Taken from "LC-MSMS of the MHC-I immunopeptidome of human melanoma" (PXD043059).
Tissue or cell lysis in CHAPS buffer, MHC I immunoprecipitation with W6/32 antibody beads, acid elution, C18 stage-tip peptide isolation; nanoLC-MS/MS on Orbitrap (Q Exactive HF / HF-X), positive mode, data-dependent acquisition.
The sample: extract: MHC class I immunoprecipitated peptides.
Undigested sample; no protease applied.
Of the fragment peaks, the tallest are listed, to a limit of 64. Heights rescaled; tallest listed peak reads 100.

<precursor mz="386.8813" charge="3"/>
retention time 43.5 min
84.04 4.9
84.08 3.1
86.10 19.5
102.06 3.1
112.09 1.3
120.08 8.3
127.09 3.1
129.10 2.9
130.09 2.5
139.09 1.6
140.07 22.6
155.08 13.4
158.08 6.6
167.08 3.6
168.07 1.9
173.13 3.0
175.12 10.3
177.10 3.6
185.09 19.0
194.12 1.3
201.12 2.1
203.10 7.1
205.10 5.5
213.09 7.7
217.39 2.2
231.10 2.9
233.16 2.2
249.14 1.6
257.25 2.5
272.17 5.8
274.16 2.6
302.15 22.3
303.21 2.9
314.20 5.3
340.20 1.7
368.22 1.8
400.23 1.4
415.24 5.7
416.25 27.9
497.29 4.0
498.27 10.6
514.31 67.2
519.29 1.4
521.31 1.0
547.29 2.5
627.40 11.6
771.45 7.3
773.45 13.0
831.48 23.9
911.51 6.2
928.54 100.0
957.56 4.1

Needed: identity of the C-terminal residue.
It is arginine (R).

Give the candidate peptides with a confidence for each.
{"ETPGFLPNKR": "confident, 99%"}

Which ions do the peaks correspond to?
y8 = 928.54, y4 = 514.31, y7++ = 416.25, y7 = 831.48, int(PGF) = 302.15, imm. L/I = 86.10, int(PG) = 155.08, y5 = 627.40, y1 = 175.12, imm. F = 120.08, b2-H2O = 213.09, a2 = 203.10, y8-NH3 = 911.51, int(PGFL) = 415.24, int(GF) = 205.10, y5++ = 314.20, imm. E-H2O = 84.04, y4-NH3 = 497.29, int(GF-CO) = 177.10, imm. K-NH3 = 84.08, a1 = 102.06, int(PG-CO) = 127.09, b2 = 231.10, y2 = 303.21, int(PNK) = 340.20, y4-NH3++ = 249.14, y3-NH3 = 400.23, imm. R-NH3 = 112.09

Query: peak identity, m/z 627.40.
m/z 627.40 is y5: the last 5 residues (LPNKR), charge 1+.

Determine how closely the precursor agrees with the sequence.
The deviation from the calculated m/z of 386.8804 is +2.4 ppm.